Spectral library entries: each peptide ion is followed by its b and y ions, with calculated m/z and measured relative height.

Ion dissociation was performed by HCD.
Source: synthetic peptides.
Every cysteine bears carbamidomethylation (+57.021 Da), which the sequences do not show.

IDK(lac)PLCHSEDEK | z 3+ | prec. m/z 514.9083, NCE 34
(147.113, 1.000) [y1]
(229.118, 0.687) [b2]
(276.155, 0.973) [y2]
(391.182, 0.182) [y3]
(429.234, 0.313) [b3]
(512.250, 0.080) [b8²⁺]
(520.225, 0.219) [y4]
(526.287, 0.094) [b4]
(607.257, 0.607) [y5]
(744.316, 0.726) [y6]

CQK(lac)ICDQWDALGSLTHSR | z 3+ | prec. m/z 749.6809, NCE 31
(175.119, 0.213) [y1]
(200.109, 0.011) [y3²⁺]
(250.632, 0.015) [y4²⁺]
(262.151, 0.100) [y2]
(289.096, 0.002) [b2]
(307.174, 0.023) [y5²⁺]
(350.690, 0.025) [y6²⁺]
(379.201, 0.086) [y7²⁺]
(399.210, 0.132) [y3]
(435.743, 0.110) [y8²⁺]
(471.262, 0.043) [y9²⁺]
(489.213, 0.023) [b3]
(500.258, 0.241) [y4]
(528.775, 0.039) [y10²⁺]
(602.297, 0.005) [b4]
(613.342, 0.086) [y5]
(621.815, 0.042) [y11²⁺]
(653.763, 0.043) [b9²⁺]
(685.844, 0.018) [y12²⁺]
(700.374, 0.187) [y6]
(757.395, 1.000) [y7]
(823.373, 0.004) [y14²⁺]
(870.479, 0.331) [y8]
(941.516, 0.281) [y9]
(979.973, 0.006) [y16²⁺]
(1056.543, 0.323) [y10]
(1242.623, 0.066) [y11]
(1370.681, 0.013) [y12]
(1485.708, 0.025) [y13]

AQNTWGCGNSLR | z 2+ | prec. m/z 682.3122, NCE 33
(175.119, 0.122) [y1]
(200.103, 0.381) [b2]
(288.203, 0.037) [y2]
(314.146, 0.070) [b3]
(375.235, 0.053) [y3]
(415.194, 0.069) [b4]
(475.219, 0.016) [y8²⁺]
(489.278, 0.029) [y4]
(546.299, 0.158) [y5]
(706.330, 0.174) [y6]
(763.352, 1.000) [y7]
(949.431, 0.642) [y8]
(1050.479, 0.326) [y9]
(1164.521, 0.576) [y10]

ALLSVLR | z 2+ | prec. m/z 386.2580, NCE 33
(175.119, 0.381) [y1]
(185.128, 0.090) [b2]
(288.203, 0.232) [y2]
(294.197, 0.038) [y5²⁺]
(350.739, 0.037) [y6²⁺]
(385.245, 0.072) [b4]
(387.271, 0.524) [y3]
(587.388, 1.000) [y5]
(700.472, 0.110) [y6]

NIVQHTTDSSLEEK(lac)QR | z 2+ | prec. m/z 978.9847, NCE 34
(175.119, 0.481) [y1]
(228.134, 0.848) [b2]
(303.178, 0.061) [y2]
(327.203, 0.366) [b3]
(455.261, 0.108) [b4]
(503.294, 0.195) [y3]
(592.320, 0.078) [b5]
(632.336, 0.182) [y4]
(693.368, 0.125) [b6]
(751.858, 0.304) [y12²⁺]
(761.379, 0.106) [y5]
(865.421, 0.117) [y14²⁺]
(874.463, 0.086) [y6]
(961.495, 0.372) [y7]
(1048.527, 0.655) [y8]
(1163.554, 0.257) [y9]
(1264.602, 0.775) [y10]
(1365.649, 1.000) [y11]
(1502.708, 0.553) [y12]
(1630.767, 0.183) [y13]
(1729.835, 0.083) [y14]

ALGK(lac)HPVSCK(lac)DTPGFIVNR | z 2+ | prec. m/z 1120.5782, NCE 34
(175.119, 0.266) [y1]
(185.128, 0.234) [b2]
(289.162, 0.119) [y2]
(388.230, 0.144) [y3]
(442.266, 0.310) [b4]
(501.314, 0.099) [y4]
(579.325, 1.000) [b5]
(648.383, 0.042) [y5]
(676.378, 0.062) [b6]
(705.404, 0.044) [y6]
(775.446, 0.142) [b7]
(802.457, 0.445) [y7]
(862.478, 0.056) [b8]
(903.505, 0.939) [y8]
(1018.532, 0.165) [y9]
(1028.518, 0.037) [y17²⁺]
(1218.648, 0.088) [y10]

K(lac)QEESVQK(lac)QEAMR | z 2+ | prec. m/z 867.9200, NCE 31
(175.119, 0.255) [y1]
(306.159, 0.153) [y2]
(329.182, 1.000) [b2]
(377.197, 0.258) [y3]
(458.225, 0.420) [b3]
(481.740, 0.010) [y7²⁺]
(506.239, 0.200) [y4]
(551.275, 0.010) [b8²⁺]
(587.267, 0.161) [b4]
(615.304, 0.002) [b9²⁺]
(634.298, 0.341) [y5]
(674.299, 0.049) [b5]
(715.344, 0.035) [b11²⁺]
(773.368, 0.035) [b6]
(834.414, 0.359) [y6]
(901.426, 0.019) [b7]
(962.472, 0.455) [y7]
(1061.541, 0.254) [y8]
(1101.542, 0.016) [b8]
(1148.573, 0.395) [y9]
(1229.601, 0.002) [b9]
(1277.615, 0.340) [y10]
(1358.643, 0.012) [b10]
(1406.658, 0.645) [y11]
(1534.717, 0.075) [y12]

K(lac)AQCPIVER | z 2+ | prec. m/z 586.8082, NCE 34
(175.119, 0.262) [y1]
(272.160, 0.371) [b2]
(304.162, 0.151) [y2]
(307.187, 0.074) [y5²⁺]
(400.219, 0.353) [b3]
(403.230, 0.165) [y3]
(516.314, 0.055) [y4]
(613.367, 1.000) [y5]
(770.387, 0.004) [b6]

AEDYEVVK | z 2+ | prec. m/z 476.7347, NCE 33
(147.113, 0.554) [y1]
(201.087, 0.783) [b2]
(246.181, 0.507) [y2]
(316.114, 0.108) [b3]
(345.250, 0.283) [y3]
(441.216, 0.076) [y7²⁺]
(474.292, 0.237) [y4]
(637.356, 0.368) [y5]
(752.383, 1.000) [y6]
(881.425, 0.237) [y7]

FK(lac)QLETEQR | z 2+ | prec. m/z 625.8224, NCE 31
(175.119, 0.148) [y1]
(303.178, 0.205) [y2]
(348.192, 0.520) [b2]
(432.220, 0.067) [y3]
(452.230, 0.005) [y7²⁺]
(476.250, 0.167) [b3]
(533.268, 0.260) [y4]
(552.288, 0.076) [y8²⁺]
(589.334, 0.029) [b4]
(662.310, 0.388) [y5]
(718.377, 0.012) [b5]
(775.394, 0.625) [y6]
(819.425, 0.002) [b6]
(903.453, 1.000) [y7]
(1103.569, 0.061) [y8]

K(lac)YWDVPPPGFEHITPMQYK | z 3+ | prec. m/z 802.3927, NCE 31
(147.113, 0.310) [y1]
(310.176, 0.075) [y2]
(364.187, 0.317) [b2]
(509.263, 0.056) [y8²⁺]
(528.263, 0.076) [b8²⁺]
(550.266, 0.179) [b3]
(569.275, 0.027) [y4]
(573.784, 0.066) [y9²⁺]
(647.318, 0.019) [y10²⁺]
(665.293, 0.273) [b4]
(666.328, 0.180) [y5]
(694.830, 0.016) [b11²⁺]
(724.356, 0.068) [y12²⁺]
(763.359, 0.050) [b12²⁺]
(764.361, 0.089) [b5]
(767.376, 0.085) [y6]
(772.882, 0.388) [y13²⁺]
(821.408, 1.000) [y14²⁺]
(880.460, 0.015) [y7]
(958.467, 0.056) [b7]
(984.472, 0.007) [b16²⁺]
(1017.519, 0.046) [y8]
(1021.496, 0.015) [y17²⁺]
(1055.520, 0.048) [b8]
(1103.027, 0.016) [y18²⁺]
(1112.541, 0.006) [b9]
(1146.561, 0.008) [y9]
(1293.630, 0.078) [y10]
(1388.652, 0.003) [b11]
(1447.704, 0.112) [y12]
(1544.757, 0.081) [y13]
(1641.809, 0.032) [y14]

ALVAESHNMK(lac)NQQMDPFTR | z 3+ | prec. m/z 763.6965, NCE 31
(175.119, 0.155) [y1]
(185.128, 0.495) [b2]
(260.648, 0.014) [y4²⁺]
(276.167, 0.040) [y2]
(284.197, 0.165) [b3]
(318.161, 0.018) [y5²⁺]
(355.234, 0.034) [b4]
(423.235, 0.037) [y3]
(477.229, 0.016) [b9²⁺]
(484.277, 0.029) [b5]
(511.740, 0.034) [y8²⁺]
(520.288, 1.000) [y4]
(571.309, 0.020) [b6]
(577.287, 0.031) [b10²⁺]
(634.309, 0.009) [b11²⁺]
(635.315, 0.168) [y5]
(668.819, 0.005) [y10²⁺]
(708.367, 0.011) [b7]
(766.355, 0.271) [y6]
(822.410, 0.048) [b8]
(827.887, 0.006) [b14²⁺]
(859.891, 0.004) [y13²⁺]
(894.414, 0.132) [y7]
(903.406, 0.026) [y14²⁺]
(953.451, 0.089) [b9]
(967.928, 0.003) [y15²⁺]
(1003.446, 0.051) [y16²⁺]
(1007.461, 0.002) [b17²⁺]
(1022.472, 0.025) [y8]
(1052.981, 0.041) [y17²⁺]
(1109.523, 0.003) [y18²⁺]
(1136.515, 0.009) [y9]
(1153.567, 0.018) [b10]
(1267.610, 0.006) [b11]